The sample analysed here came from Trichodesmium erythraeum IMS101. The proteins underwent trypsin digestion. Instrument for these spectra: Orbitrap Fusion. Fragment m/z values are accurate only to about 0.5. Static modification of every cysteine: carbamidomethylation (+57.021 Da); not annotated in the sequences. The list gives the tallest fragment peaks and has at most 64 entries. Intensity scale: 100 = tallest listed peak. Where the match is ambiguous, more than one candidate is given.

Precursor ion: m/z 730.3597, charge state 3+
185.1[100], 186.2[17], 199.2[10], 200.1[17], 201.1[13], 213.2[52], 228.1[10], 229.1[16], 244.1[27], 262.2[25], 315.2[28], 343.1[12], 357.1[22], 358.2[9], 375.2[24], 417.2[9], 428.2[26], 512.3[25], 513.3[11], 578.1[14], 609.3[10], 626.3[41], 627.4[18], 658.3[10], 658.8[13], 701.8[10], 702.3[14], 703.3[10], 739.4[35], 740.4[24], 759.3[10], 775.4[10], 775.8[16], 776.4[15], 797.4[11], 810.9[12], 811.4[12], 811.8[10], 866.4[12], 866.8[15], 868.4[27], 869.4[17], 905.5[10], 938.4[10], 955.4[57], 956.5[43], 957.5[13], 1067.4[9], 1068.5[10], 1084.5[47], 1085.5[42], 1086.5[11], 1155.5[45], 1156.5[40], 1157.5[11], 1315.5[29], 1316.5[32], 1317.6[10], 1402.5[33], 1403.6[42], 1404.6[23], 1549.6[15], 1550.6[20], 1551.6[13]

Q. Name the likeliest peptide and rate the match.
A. VILDQAFSCAESELNHLSR
Confidence in the match: 0.99

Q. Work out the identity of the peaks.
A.
185.1  a2
213.2  b2
244.1  y2-H2O
262.2  y2
357.1  y3-H2O
375.2  y3
512.3  y4
513.3  y4 isotope
609.3  y5-NH3 or b11-H2O²⁺
626.3  y5
627.4  y5 isotope
658.8  y11²⁺
702.3  y12²⁺
739.4  y6
775.8  y13²⁺
811.4  y14²⁺
868.4  y7
869.4  y7 isotope
938.4  y8-NH3
955.4  y8
956.5  y8 isotope
1067.4  y9-NH3
1084.5  y9
1155.5  y10
1156.5  y10 isotope
1315.5  y11
1402.5  y12
1549.6  y13

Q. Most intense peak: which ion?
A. The ion a2 gives the peak at m/z 185.1; it corresponds to the first 2 residues (VI), charge 1+, minus CO.